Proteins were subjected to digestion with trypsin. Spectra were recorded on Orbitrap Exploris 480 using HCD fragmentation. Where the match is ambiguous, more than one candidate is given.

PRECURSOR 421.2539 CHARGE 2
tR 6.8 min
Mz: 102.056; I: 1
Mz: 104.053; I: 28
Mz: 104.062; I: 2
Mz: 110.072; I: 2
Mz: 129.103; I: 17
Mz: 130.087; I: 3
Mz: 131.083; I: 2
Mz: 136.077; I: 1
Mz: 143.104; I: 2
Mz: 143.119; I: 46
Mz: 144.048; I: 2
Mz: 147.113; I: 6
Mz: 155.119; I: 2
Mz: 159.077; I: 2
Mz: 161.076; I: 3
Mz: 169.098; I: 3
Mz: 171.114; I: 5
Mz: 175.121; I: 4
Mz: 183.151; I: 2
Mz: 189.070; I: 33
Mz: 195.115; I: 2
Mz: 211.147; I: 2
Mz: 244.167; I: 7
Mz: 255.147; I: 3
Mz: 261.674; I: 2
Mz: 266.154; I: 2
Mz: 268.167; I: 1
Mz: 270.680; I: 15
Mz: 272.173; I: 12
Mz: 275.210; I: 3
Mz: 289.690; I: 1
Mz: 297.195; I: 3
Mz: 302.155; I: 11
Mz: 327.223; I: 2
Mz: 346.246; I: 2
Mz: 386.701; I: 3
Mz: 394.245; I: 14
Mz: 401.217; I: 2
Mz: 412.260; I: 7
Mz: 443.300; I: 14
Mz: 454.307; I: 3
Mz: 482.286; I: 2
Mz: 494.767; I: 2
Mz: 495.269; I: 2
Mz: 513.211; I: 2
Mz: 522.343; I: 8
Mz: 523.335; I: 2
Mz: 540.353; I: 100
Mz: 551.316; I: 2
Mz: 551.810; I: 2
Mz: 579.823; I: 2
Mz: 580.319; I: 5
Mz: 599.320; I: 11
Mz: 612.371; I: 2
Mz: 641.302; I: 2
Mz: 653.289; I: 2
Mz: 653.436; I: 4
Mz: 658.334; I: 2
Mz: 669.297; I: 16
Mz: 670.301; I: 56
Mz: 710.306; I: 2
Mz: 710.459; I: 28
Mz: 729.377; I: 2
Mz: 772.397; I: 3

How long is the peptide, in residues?
Its length is 8 residues.

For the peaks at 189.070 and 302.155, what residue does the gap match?
Peak-to-peak difference 113.085; matches leucine or isoleucine (L/I), residue mass 113.084.

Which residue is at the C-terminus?
Lysine (K)

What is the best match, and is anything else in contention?
MGLPPAKK
Probability correct: 0.99

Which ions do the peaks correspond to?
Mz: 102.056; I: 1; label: ?
Mz: 104.053; I: 28; label: imm. M
Mz: 104.062; I: 2; label: ?
Mz: 110.072; I: 2; label: ?
Mz: 129.103; I: 17; label: y1-H2O
Mz: 130.087; I: 3; label: y1-NH3
Mz: 131.083; I: 2; label: ?
Mz: 136.077; I: 1; label: ?
Mz: 143.104; I: 2; label: ?
Mz: 143.119; I: 46; label: GL-CO internal
Mz: 144.048; I: 2; label: ?
Mz: 147.113; I: 6; label: y1
Mz: 155.119; I: 2; label: ?
Mz: 159.077; I: 2; label: ?
Mz: 161.076; I: 3; label: a2
Mz: 169.098; I: 3; label: PA internal
Mz: 171.114; I: 5; label: GL internal
Mz: 175.121; I: 4; label: ?
Mz: 183.151; I: 2; label: LP-CO internal
Mz: 189.070; I: 33; label: b2
Mz: 195.115; I: 2; label: PP internal
Mz: 211.147; I: 2; label: LP internal
Mz: 244.167; I: 7; label: ?
Mz: 255.147; I: 3; label: ?
Mz: 261.674; I: 2; label: ?
Mz: 266.154; I: 2; label: ?
Mz: 268.167; I: 1; label: GLP internal
Mz: 270.680; I: 15; label: y5++
Mz: 272.173; I: 12; label: ?
Mz: 275.210; I: 3; label: y2
Mz: 289.690; I: 1; label: ?
Mz: 297.195; I: 3; label: PAK internal
Mz: 302.155; I: 11; label: b3
Mz: 327.223; I: 2; label: y6++
Mz: 346.246; I: 2; label: y3
Mz: 386.701; I: 3; label: ?
Mz: 394.245; I: 14; label: PPAK internal
Mz: 401.217; I: 2; label: ?
Mz: 412.260; I: 7; label: ?
Mz: 443.300; I: 14; label: y4
Mz: 454.307; I: 3; label: ?
Mz: 482.286; I: 2; label: ?
Mz: 494.767; I: 2; label: ?
Mz: 495.269; I: 2; label: ?
Mz: 513.211; I: 2; label: ?
Mz: 522.343; I: 8; label: ?
Mz: 523.335; I: 2; label: ?
Mz: 540.353; I: 100; label: y5
Mz: 551.316; I: 2; label: ?
Mz: 551.810; I: 2; label: ?
Mz: 579.823; I: 2; label: ?
Mz: 580.319; I: 5; label: ?
Mz: 599.320; I: 11; label: ?
Mz: 612.371; I: 2; label: ?
Mz: 641.302; I: 2; label: ?
Mz: 653.289; I: 2; label: ?
Mz: 653.436; I: 4; label: y6
Mz: 658.334; I: 2; label: ?
Mz: 669.297; I: 16; label: ?
Mz: 670.301; I: 56; label: ?
Mz: 710.306; I: 2; label: ?
Mz: 710.459; I: 28; label: y7
Mz: 729.377; I: 2; label: ?
Mz: 772.397; I: 3; label: ?

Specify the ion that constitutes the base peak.
Identity of m/z 540.353: y5 - the last 5 residues (PPAKK), charge 1+.

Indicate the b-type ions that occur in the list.
b2 and b3.

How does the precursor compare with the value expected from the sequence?
The calculated m/z comes out at 421.2518, for an error of +4.9 ppm.